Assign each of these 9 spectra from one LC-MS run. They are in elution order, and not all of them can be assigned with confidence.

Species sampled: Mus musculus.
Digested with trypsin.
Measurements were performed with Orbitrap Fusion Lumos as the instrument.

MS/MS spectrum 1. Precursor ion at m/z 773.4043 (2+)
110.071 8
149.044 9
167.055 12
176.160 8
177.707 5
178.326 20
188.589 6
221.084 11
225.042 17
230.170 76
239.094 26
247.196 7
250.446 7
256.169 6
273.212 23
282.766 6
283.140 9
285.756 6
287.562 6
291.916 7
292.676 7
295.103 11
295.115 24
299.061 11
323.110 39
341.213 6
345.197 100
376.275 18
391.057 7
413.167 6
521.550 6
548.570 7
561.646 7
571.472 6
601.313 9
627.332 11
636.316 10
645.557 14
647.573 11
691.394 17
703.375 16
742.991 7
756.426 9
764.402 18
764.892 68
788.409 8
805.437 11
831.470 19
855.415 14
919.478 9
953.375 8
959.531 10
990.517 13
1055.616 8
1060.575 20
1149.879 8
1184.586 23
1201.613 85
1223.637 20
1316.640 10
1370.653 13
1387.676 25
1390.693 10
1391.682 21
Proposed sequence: [TMT6plex]-DPNANNSNNK[TMT6plex]
ID confidence: confident, 99%
Molecular formula: C57[13C]8H106N18[15N]2O23; Monoisotopic mass: 1544.7949 Da; Mass error: -0.5 ppm
Peaks accounted for:
230.170  intact tag
283.140  internal PNA
345.197  b1
376.275  y1
601.313  y9^2
627.332  b4
691.394  y4
764.402  precursor-18^2
764.892  precursor-17^2
788.409  y5-17
805.437  y5
855.415  b6
919.478  y6
990.517  y7
1184.586  y9-17
1201.613  y9

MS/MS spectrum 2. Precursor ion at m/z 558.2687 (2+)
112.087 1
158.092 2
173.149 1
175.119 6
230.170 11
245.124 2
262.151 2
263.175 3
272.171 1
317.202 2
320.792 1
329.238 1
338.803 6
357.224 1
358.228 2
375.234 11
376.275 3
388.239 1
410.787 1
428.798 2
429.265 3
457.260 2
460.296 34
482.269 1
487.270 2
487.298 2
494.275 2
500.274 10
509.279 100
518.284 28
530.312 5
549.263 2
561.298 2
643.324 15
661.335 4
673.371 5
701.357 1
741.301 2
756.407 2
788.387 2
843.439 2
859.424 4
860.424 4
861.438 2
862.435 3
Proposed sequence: [TMT6plex]-SAS[Phospho]ADLSR
ID confidence: confident, 99%
Molecular formula: C39[13C]4H76N12[15N]O19P; Monoisotopic mass: 1114.5223 Da; Mass error: +0.5 ppm; Protein's organism: Mus musculus
Peaks accounted for:
112.087  imm(R-17)
158.092  y1-17
175.119  y1
230.170  intact tag
245.124  y2-17
262.151  y2
317.202  b1
357.224  y3-18
375.234  y3
388.239  b2
457.260  b3-98
509.279  precursor-98^2
549.263  precursor-18^2
561.298  y5
643.324  b5-98
701.357  y7-98
741.301  b5
756.407  b6-98
843.439  b7-98

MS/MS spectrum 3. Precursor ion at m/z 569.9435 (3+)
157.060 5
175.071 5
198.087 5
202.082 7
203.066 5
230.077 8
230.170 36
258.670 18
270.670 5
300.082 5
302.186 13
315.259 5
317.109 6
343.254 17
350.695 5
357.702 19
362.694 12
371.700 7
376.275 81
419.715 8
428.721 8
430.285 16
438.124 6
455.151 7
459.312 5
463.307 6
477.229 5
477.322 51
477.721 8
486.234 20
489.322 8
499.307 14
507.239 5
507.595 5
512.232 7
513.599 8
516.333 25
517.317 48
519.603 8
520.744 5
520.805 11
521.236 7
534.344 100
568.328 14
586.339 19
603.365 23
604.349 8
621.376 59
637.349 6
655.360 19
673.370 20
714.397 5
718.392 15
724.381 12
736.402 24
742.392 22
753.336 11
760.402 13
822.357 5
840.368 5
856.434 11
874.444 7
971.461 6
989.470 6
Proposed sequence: [TMT6plex]-LSSSS[Phospho]SNDSGTK[TMT6plex]
ID confidence: leaning, 65%
Also possible: [TMT6plex]-LSSS[Phospho]SSNDSGTK[TMT6plex] [doubtful, 15%]; [TMT6plex]-LSSSSS[Phospho]NDSGTK[TMT6plex] [doubtful, 10%]; [TMT6plex]-LSS[Phospho]SSSNDSGTK[TMT6plex] [doubtful, 5%]
Localization is not certain.
Protein's organism: Mus musculus
Peaks accounted for (first sequence):
157.060  internal SS-18
175.071  internal SS
202.082  internal SN
203.066  internal DS
230.077  internal ND
230.170  intact tag
258.670  y3-18^2
302.186  y4-18^2
315.259  a1
317.109  internal SND
343.254  b1
376.275  y1
430.285  b2
459.312  y2-18
477.322  y2
489.322  a3
499.307  b3-18
516.333  y3-18
517.317  b3
534.344  y3
586.339  b4-18
603.365  y4-18
604.349  b4
621.376  y4
673.370  b5-98
718.392  y5-18
736.402  y5
753.336  b5-18
760.402  b6-98
840.368  b6-18
874.444  b7-98
989.470  b8-98

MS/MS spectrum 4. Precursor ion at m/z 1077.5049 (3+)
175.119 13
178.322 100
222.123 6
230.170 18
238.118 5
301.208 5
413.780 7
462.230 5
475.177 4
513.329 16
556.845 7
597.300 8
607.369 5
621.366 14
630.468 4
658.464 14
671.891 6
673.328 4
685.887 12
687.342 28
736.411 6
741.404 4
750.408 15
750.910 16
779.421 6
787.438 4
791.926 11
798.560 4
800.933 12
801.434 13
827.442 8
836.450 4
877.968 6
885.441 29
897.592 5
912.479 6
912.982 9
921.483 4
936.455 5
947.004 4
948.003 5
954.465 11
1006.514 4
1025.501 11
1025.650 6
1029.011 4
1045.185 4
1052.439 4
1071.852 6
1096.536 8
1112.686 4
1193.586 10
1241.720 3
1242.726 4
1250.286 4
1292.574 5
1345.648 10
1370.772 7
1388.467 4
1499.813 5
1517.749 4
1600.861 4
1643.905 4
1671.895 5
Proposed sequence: [TMT6plex]-AK[TMT6plex]PAAQSEEETATS[Phospho]PAAS[Phospho]PTPQSAER
ID confidence: tentative, 60%
Also possible: [TMT6plex]-AK[TMT6plex]PAAQSEEETAT[Phospho]SPAAS[Phospho]PTPQSAER [doubtful, 35%]
Localization is not certain.
Protein's organism: Mus musculus
Peaks accounted for (first sequence):
175.119  y1
230.170  intact tag
301.208  b1
413.780  b4^2
462.230  y4
513.329  b6^2
556.845  b7^2
597.300  y12-98^2
621.366  b8^2
630.468  a2
658.464  b2
685.887  b9^2
687.342  y6
741.404  b10-18^2
750.408  b10^2
750.910  b10^2 M+1
791.926  b11-18^2
800.933  b11^2
801.434  b11^2 M+1
827.442  b12-18^2
836.450  b12^2
877.968  b13-18^2
885.441  y8
897.592  b5
921.483  b14-98^2
954.465  y9-98
1025.501  y10-98
1025.650  b6
1052.439  y9
1096.536  y11-98
1112.686  b7
1193.586  y12-98
1241.720  b8
1242.726  b8 M+1
1370.772  b9
1499.813  b10
1600.861  b11
1643.905  a12
1671.895  b12

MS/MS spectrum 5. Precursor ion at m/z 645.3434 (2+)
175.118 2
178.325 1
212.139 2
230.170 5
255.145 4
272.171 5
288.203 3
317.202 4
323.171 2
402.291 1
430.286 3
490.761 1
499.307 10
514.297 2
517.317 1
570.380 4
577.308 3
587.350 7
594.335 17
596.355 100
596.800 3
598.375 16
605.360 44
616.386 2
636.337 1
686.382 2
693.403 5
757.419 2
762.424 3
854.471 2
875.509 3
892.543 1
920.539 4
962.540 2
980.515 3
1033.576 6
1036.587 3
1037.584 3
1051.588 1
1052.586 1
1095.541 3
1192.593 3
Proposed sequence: [TMT6plex]-SLS[Phospho]VPPQPR
ID confidence: confident, 99%
Molecular formula: C51[13C]4H94N14[15N]O18P; Monoisotopic mass: 1288.6743 Da; Mass error: -1.6 ppm; Protein's organism: Mus musculus
Peaks accounted for:
175.118  y1
230.170  intact tag
255.145  y2-17
272.171  y2
317.202  b1
323.171  internal PPQ
402.291  a2
430.286  b2
499.307  b3-98
577.308  y5-17
594.335  y5
596.355  precursor-98^2
598.375  b4-98
636.337  precursor-18^2
693.403  y6
762.424  y7-98
875.509  y8-98
920.539  b7-98

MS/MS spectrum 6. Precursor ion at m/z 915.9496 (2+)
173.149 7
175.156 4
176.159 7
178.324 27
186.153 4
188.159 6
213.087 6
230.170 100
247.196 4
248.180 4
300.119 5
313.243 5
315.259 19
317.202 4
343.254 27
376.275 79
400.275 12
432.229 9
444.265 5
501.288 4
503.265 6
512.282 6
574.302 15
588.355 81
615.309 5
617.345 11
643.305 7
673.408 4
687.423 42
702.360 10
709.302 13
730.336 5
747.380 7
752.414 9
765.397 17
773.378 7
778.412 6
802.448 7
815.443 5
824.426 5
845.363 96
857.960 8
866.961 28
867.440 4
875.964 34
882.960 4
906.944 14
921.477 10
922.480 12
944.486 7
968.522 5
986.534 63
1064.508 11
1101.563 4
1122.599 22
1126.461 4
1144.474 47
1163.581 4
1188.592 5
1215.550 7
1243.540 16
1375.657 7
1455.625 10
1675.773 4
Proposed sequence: [TMT6plex]-IGY[Phospho]SDPSDVPDK[TMT6plex]
ID confidence: confident, 99%
Molecular formula: C72[13C]8H126N15[15N]2O29P; Monoisotopic mass: 1829.8854 Da; Mass error: -0.4 ppm; Protein's organism: Mus musculus
Peaks accounted for:
213.087  internal DP
230.170  intact tag
300.119  internal SDP
315.259  a1
343.254  b1
376.275  y1
400.275  b2
588.355  y3
615.309  a3
643.305  b3
687.423  y4
730.336  b4
802.448  y5
845.363  b5
866.961  precursor-98^2
906.944  precursor-18^2
968.522  y7-18
986.534  y7
1101.563  y8
1126.461  b8-18
1144.474  b8
1188.592  y9
1215.550  a9
1243.540  b9
1455.625  b11

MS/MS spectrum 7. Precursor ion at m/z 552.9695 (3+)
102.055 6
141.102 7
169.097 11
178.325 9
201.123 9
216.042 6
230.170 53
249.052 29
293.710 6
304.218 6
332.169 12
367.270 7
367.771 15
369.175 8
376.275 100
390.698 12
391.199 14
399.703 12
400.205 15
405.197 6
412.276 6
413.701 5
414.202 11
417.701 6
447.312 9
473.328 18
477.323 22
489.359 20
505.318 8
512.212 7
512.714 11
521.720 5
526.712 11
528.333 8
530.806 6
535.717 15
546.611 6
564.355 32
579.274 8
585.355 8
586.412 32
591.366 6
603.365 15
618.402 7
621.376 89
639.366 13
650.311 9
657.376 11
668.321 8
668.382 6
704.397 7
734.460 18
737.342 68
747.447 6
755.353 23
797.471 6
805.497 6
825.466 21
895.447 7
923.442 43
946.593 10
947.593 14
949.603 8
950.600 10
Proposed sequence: [TMT6plex]-S[Phospho]LSASPALGSTK[TMT6plex]
ID confidence: fairly confident, 95%
Also possible: [TMT6plex]-SLS[Phospho]ASPALGSTK[TMT6plex] [doubtful, 5%]
Localization is not certain.
Molecular formula: C63[13C]8H124N15[15N]2O25P; Monoisotopic mass: 1655.8901 Da; Mass error: -2.1 ppm; Protein's organism: Mus musculus
Peaks accounted for (first sequence):
141.102  internal PA-28
169.097  internal PA
201.123  internal LS
230.170  intact tag
369.175  a1
376.275  y1
412.276  b2-98
477.323  y2
564.355  y3
579.274  b3-18
603.365  y4-18
621.376  y4
650.311  b4-18
657.376  b5-98
668.321  b4
734.460  y5
737.342  b5-18
755.353  b5
805.497  y6
825.466  b7-98
895.447  a7
923.442  b7

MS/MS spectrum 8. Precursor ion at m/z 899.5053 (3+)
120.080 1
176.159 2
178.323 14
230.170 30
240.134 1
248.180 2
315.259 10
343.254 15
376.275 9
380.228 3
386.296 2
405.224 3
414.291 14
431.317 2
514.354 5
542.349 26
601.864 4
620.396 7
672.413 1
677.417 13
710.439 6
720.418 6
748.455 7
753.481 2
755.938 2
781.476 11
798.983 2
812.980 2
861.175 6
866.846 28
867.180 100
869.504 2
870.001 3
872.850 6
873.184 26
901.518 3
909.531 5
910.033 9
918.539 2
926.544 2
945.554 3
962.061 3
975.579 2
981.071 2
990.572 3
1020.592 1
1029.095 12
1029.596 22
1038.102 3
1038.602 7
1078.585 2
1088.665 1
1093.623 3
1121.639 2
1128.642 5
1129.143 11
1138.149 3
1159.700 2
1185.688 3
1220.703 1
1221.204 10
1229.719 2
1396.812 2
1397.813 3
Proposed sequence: [TMT6plex]-IAQPAAPPARPAS[Phospho]ALNLAGPFK[TMT6plex]
ID confidence: confident, 99%
Molecular formula: C115[13C]8H201N30[15N]2O33P; Monoisotopic mass: 2695.4981 Da; Mass error: -1.5 ppm; Protein's organism: Mus musculus
Peaks accounted for:
120.080  imm(F)
230.170  intact tag
240.134  internal PAA
315.259  a1
343.254  b1
376.275  y1
386.296  a2
414.291  b2
514.354  a3
542.349  b3
601.864  b10^2
620.396  y3
677.417  y4
710.439  b5
720.418  b13-98^2
748.455  y5
753.481  a6
755.938  b14-98^2
781.476  b6
866.846  precursor-98^3
869.504  b16-98^2
870.001  b16-98^2 M+1
909.531  y16-98^2
910.033  y16-98^2 M+1
975.579  b8
1029.095  y19-98^2
1029.596  b9-17
1038.602  b20-98^2
1078.585  b20-18^2
1088.665  y8
1128.642  y21-98^2
1129.143  y21-98^2 M+1
1159.700  y9
1185.688  b10-17
1396.812  y12-98
1397.813  y12-98 M+1

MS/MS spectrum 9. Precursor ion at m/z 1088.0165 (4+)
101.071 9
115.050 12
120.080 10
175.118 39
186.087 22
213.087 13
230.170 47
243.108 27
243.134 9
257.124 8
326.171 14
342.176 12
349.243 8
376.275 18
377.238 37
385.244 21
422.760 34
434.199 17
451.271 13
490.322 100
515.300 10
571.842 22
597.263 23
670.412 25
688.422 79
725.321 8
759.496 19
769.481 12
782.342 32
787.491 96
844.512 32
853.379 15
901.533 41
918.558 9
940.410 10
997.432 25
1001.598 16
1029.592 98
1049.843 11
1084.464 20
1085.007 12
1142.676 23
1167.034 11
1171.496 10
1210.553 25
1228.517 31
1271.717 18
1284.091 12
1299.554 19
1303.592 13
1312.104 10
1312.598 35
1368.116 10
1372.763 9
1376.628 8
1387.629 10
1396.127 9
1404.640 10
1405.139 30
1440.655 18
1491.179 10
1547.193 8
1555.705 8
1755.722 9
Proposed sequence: [TMT6plex]-FLPTVGGQLETAGQGFSYGK[TMT6plex]GSS[Phospho]GGQAGSSGSAGQYGSDR
ID confidence: tentative, 45%
Also possible: [TMT6plex]-FLPTVGGQLETAGQGFSYGK[TMT6plex]GS[Phospho]SGGQAGSSGSAGQYGSDR [tentative, 40%]; [TMT6plex]-FLPTVGGQLETAGQGFS[Phospho]YGK[TMT6plex]GSSGGQAGSSGSAGQYGSDR [doubtful, 10%]
Localization is not certain.
Protein's organism: Mus musculus
Peaks accounted for (first sequence):
101.071  imm(Q)
115.050  internal GG
120.080  imm(F)
175.118  y1
186.087  internal GQ
230.170  intact tag
243.108  internal GGQ
243.134  internal LE
257.124  internal AGQ
342.176  internal VGGQ
349.243  a1
377.238  b1
434.199  y4
490.322  b2
597.263  y5
670.412  b4-18
688.422  b4
725.321  y6
759.496  a5
769.481  b5-18
782.342  y7
787.491  b5
844.512  b6
853.379  y8
901.533  b7
940.410  y9
997.432  y10
1001.598  a8
1029.592  b8
1084.464  y11
1085.007  y22-98^2
1142.676  b9
1171.496  y12
1228.517  y13
1271.717  b10
1299.554  y14
1312.104  y26-98^2
1372.763  b11
1404.640  y28-98^2
1405.139  y28-98^2 M+1